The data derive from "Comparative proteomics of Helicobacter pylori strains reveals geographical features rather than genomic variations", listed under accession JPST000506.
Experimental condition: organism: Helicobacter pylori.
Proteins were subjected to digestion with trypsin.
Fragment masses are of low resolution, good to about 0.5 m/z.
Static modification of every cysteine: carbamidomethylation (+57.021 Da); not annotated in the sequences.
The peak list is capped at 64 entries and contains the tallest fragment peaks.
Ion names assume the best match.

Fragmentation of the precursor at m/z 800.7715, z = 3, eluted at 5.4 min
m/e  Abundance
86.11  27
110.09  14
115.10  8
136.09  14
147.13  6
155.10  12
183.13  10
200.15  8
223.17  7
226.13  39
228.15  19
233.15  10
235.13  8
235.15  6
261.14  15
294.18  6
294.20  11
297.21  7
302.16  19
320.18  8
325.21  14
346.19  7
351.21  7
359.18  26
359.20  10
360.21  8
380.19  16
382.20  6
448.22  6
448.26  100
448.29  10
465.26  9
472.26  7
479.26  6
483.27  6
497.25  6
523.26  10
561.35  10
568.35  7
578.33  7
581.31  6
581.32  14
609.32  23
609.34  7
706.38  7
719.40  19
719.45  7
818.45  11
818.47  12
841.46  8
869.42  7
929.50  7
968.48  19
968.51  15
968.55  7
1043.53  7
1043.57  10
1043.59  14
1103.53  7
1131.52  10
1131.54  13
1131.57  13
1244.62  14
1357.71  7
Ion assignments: no assignments
Assignment: no confident match